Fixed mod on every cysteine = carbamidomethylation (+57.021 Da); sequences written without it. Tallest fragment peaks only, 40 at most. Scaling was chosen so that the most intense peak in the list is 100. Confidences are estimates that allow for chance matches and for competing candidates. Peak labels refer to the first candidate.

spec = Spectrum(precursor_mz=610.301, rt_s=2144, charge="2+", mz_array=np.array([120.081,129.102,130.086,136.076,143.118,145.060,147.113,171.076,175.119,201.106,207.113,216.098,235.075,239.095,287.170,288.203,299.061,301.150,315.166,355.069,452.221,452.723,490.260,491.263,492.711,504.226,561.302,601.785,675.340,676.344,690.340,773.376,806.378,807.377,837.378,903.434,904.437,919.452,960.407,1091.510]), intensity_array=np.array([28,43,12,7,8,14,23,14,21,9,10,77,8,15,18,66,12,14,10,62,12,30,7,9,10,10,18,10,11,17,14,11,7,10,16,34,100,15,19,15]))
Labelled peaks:
y1	147.113
y4	491.263
y8	919.452
y10	1091.510
b3	301.150
b9	960.407
y1-H2O	129.102
y1-NH3	130.086
precursor-NH3 2+	601.785
Proposed sequence: KGN(+0.98)DALECAIK
Assignment confidence: 0.80
Next best: none close

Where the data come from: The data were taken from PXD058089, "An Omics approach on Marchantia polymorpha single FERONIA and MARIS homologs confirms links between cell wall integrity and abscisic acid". Sample source (organism): Marchantia polymorpha. Experimental condition: run type: fraction series; material: thallus with rhizoids; pooled conditions: Tak-1, Tak-2, Mpfer-1, Mpmri-1; extract: strong cation exchange fractionation; fraction: SCX fraction 5. The enzyme used for digestion was trypsin. The instrument in this experiment was Q Exactive Plus; ions were fragmented by HCD.